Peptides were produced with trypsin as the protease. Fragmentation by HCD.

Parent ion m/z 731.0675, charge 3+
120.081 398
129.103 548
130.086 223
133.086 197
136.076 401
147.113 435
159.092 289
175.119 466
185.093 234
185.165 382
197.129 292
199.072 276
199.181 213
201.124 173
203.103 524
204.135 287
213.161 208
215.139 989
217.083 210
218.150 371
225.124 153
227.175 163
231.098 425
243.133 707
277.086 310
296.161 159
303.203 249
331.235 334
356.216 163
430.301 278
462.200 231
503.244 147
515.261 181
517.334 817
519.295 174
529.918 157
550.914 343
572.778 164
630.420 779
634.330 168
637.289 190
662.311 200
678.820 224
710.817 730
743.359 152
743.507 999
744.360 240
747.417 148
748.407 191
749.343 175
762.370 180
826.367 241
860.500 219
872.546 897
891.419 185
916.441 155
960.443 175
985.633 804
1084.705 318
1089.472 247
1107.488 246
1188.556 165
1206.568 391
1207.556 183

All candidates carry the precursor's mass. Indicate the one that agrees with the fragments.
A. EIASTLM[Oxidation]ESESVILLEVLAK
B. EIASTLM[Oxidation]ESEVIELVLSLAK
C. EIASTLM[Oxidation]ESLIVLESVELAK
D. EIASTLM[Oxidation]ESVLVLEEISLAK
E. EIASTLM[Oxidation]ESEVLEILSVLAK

E, i.e. EIASTLM[Oxidation]ESEVLEILSVLAK. Matched b and y ions: 9 for A, 13 for B, 6 for C, 6 for D and 15 for E.

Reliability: very strong, 99%
Fragment matches: {"743.507": "y7", "215.139": "a2", "872.546": "y8", "517.334": "y5", "985.633": "y9", "630.420": "y6", "243.133": "b2", "129.103": "y1-H2O", "147.113": "y1", "1206.568": "b11", "185.165": "int(VL-CO)", "218.150": "y2", "331.235": "y3", "1084.705": "y10", "277.086": "int(M[Oxidation]E)", "430.301": "y4", "199.072": "int(ES-H2O)", "1089.472": "b10-H2O", "1107.488": "b10", "744.360": "b7-H2O", "130.086": "y1-NH3", "199.181": "int(IL-CO)", "217.083": "int(ES)", "213.161": "int(VL)", "891.419": "b8", "762.370": "b7", "960.443": "b9-H2O", "201.124": "y2-NH3", "1188.556": "b11-H2O", "356.216": "int(LEI)", "227.175": "int(IL)", "296.161": "b3-H2O", "225.124": "b2-H2O"}